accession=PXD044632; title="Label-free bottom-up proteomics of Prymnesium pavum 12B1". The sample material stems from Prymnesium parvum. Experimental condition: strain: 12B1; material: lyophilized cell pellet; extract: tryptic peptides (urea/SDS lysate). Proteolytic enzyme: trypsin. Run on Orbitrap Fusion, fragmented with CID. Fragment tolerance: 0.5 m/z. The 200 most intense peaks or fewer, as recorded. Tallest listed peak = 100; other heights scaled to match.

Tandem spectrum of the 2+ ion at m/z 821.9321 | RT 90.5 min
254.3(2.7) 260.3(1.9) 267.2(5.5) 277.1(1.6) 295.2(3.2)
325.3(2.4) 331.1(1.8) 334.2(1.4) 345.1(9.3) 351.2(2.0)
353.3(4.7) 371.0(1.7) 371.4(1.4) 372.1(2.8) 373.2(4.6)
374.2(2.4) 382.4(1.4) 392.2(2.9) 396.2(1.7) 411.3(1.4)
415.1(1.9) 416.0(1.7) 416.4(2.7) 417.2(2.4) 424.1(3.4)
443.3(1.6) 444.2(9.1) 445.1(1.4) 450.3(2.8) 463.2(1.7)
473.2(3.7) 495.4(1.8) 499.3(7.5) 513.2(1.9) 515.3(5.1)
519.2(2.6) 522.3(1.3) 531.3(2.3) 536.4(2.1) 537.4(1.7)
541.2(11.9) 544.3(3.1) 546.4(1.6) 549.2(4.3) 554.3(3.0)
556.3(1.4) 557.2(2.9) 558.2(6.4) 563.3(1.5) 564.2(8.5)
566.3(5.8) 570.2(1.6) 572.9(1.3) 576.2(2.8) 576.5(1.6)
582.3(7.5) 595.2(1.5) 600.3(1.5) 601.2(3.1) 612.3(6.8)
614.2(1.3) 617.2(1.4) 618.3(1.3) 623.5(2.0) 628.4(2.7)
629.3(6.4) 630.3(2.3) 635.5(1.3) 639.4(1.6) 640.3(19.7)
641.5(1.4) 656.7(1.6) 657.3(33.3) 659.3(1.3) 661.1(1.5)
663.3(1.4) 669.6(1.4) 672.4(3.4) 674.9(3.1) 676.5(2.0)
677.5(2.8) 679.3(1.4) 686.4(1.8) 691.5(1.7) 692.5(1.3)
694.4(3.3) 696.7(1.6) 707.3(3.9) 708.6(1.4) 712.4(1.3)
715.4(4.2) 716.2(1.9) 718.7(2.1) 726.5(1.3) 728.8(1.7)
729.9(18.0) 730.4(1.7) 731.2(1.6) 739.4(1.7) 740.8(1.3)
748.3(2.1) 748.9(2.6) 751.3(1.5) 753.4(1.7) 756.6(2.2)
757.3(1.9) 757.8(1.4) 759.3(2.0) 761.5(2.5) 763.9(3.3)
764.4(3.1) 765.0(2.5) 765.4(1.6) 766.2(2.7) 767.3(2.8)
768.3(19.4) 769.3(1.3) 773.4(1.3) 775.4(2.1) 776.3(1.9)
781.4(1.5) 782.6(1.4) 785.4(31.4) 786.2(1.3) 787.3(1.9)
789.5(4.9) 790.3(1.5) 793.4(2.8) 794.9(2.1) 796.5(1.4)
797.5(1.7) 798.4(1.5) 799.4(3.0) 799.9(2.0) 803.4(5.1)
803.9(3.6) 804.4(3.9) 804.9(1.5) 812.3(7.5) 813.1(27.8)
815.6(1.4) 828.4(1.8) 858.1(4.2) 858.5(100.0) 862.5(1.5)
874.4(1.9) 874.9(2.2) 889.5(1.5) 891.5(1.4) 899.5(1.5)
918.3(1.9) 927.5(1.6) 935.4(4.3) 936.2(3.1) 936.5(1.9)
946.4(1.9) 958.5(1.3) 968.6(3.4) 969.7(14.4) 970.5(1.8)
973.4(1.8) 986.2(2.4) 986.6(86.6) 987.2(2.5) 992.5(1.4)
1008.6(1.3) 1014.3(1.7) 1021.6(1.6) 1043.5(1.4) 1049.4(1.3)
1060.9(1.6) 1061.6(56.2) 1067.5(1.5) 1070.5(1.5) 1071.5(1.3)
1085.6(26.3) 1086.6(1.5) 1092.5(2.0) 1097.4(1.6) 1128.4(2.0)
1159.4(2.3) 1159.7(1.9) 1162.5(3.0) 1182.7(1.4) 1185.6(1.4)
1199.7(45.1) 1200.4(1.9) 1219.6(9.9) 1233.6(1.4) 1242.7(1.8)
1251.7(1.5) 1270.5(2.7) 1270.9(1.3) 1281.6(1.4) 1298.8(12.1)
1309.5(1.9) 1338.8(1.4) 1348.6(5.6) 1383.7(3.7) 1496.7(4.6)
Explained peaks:
- y3 +LLK, 373.2
- y5 +AA, 515.3
- y7 +MD, 761.5
- y8 +P, 858.5
- y9 +Q, 986.6
- y10 +V, 1085.6
- y11 +N, 1199.7
- y12 +V, 1298.8
- y13²⁺ +C[+57.0215], 729.9
- b3 +LAC[+57.0215], 345.1
- b4 +V, 444.2
- b6 +NV, 657.3
- b7 +Q, 785.4
- b12, 1270.5
- b13 +L, 1383.7
- y9-H2O, 968.6
- y9-NH3, 969.7
- b5-NH3, 541.2
- b6-NH3, 640.3
- b7-NH3, 768.3
- a4, 416.4
- precursor-H2O²⁺, 813.1
- b4+i, 445.1
- b6-NH3+i, 641.5
- b7-NH3+i, 769.3
- y9-NH3+i, 970.5
- y10+i, 1086.6
Top candidate: LAC[+57.0215]VNVQPMDAALLK, 0.99
Precursor error: -5.2 ppm
Backbone bonds with an ion: 10 of 14
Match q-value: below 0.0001
Source protein: F-actin-capping protein subunit alpha (AB1Y20_008892, A0AB34K013)
Measured neutral mass: 1641.850 Da
Residues whose order the peaks leave open: L1-A2, M9-D10, L14-K15